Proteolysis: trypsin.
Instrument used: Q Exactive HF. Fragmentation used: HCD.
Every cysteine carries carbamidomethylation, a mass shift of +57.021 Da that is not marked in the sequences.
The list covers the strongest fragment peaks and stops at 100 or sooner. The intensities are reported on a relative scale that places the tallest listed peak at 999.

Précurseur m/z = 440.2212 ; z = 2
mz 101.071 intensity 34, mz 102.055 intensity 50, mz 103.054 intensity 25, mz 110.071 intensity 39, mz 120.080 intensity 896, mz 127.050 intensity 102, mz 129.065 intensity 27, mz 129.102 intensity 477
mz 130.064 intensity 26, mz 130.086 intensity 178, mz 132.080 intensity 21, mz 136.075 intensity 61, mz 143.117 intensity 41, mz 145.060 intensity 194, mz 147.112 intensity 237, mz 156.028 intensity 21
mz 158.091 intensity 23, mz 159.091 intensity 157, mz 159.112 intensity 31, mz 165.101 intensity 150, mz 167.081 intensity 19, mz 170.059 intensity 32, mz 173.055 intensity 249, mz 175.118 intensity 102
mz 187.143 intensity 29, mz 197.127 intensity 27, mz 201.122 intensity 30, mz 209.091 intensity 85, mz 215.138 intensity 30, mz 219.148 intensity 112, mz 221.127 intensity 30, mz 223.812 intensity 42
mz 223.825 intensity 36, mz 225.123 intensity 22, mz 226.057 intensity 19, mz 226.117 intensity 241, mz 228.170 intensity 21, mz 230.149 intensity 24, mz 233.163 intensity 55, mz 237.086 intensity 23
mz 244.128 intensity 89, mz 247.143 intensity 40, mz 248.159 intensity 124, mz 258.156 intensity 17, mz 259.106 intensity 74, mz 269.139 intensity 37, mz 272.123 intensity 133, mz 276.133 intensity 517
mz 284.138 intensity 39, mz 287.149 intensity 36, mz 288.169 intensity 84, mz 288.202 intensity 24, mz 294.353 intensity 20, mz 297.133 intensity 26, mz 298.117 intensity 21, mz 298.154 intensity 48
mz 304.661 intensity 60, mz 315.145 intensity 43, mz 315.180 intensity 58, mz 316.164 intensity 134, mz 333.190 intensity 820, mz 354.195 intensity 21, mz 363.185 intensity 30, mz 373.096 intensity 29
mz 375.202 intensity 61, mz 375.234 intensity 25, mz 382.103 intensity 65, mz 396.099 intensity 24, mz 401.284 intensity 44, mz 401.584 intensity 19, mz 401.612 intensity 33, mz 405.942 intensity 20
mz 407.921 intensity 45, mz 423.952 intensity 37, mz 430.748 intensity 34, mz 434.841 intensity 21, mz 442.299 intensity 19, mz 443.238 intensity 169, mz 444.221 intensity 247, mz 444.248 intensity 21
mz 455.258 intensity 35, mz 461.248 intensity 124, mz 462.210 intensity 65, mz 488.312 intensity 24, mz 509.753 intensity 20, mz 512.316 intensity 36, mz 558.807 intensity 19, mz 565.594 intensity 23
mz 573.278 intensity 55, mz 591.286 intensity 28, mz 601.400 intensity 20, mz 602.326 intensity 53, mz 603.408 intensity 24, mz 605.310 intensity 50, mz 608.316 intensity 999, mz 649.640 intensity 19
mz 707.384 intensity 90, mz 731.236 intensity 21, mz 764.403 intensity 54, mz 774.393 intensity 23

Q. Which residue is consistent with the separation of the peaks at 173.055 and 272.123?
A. Gap of 99.068 observed, consistent with residue mass 99.068 for valine (V).

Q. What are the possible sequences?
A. DGVFQWK
ID confidence: 99%
Other possibilities: none

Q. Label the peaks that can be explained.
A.
- y4, 608.316
- imm F, 120.080
- y2, 333.190
- int(FQ), 276.133
- y1-H2O, 129.102
- b2, 173.055
- y3-NH3, 444.221
- y1, 147.112
- a2, 145.060
- y1-NH3, 130.086
- y3-H2O, 443.238
- imm W, 159.091
- y2-NH3, 316.164
- b3, 272.123
- y3, 461.248
- int(VF-CO), 219.148
- y5, 707.384
- a3, 244.128
- int(FQW), 462.210
- int(VFQ), 375.202
- y4++, 304.661
- y2-H2O, 315.180
- y6, 764.403
- int(QW), 315.145
- int(VF), 247.143
- int(QW-CO), 287.149
- imm Q, 101.071
- y4-NH3, 591.286
- y5++, 354.195

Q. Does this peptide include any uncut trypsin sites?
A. No missed cleavages.

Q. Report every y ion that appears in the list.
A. y1, y2, y3, y4, y5 and y6.